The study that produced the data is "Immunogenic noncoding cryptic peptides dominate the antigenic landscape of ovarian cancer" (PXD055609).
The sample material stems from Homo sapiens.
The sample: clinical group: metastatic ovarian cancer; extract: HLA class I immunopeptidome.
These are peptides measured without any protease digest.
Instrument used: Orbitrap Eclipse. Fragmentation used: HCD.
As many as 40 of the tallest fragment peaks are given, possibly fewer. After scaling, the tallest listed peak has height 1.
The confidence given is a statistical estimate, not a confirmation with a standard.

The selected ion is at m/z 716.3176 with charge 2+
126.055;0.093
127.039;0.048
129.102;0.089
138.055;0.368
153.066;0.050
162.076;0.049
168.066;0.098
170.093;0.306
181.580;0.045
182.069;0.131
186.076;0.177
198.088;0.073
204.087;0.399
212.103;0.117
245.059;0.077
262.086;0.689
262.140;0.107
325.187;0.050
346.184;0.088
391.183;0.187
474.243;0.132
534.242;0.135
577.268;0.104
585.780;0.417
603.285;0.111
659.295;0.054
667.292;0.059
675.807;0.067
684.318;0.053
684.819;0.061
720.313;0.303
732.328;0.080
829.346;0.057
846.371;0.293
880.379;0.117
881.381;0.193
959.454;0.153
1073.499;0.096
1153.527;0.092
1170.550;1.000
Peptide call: NM[Oxidation]PNLNEEQRNG - 99%
Modifications: oxidation on M2; Calculated monoisotopic mass: 1430.6208 Da; Precursor error: -0.1 ppm; Matched intensity: 56%; Backbone bonds with an ion: 9 of 11; Source protein: Immunoglobulin G-binding protein A (spa, P38507); Protein's organism: Staphylococcus aureus; Observed mass: 1430.621 Da
Peak identities:
126.055;0.093 unassigned
127.039;0.048 unassigned
129.102;0.089 unassigned
138.055;0.368 unassigned
153.066;0.050 unassigned
162.076;0.049 unassigned
168.066;0.098 unassigned
170.093;0.306 unassigned
181.580;0.045 unassigned
182.069;0.131 unassigned
186.076;0.177 unassigned
198.088;0.073 b2-CH4SO
204.087;0.399 unassigned
212.103;0.117 PN internal
245.059;0.077 b2-NH3
262.086;0.689 b2
262.140;0.107 unassigned
325.187;0.050 PNL internal
346.184;0.088 y3
391.183;0.187 unassigned
474.243;0.132 y4
534.242;0.135 unassigned
577.268;0.104 y10-NH3 2+
585.780;0.417 y10 2+
603.285;0.111 y5
659.295;0.054 y11 2+
667.292;0.059 unassigned
675.807;0.067 unassigned
684.318;0.053 parent-CH4SO 2+
684.819;0.061 parent-CH4SO 2+ 13C
720.313;0.303 unassigned
732.328;0.080 y6
829.346;0.057 b7
846.371;0.293 y7
880.379;0.117 unassigned
881.381;0.193 unassigned
959.454;0.153 y8
1073.499;0.096 y9
1153.527;0.092 y10-NH3
1170.550;1.000 y10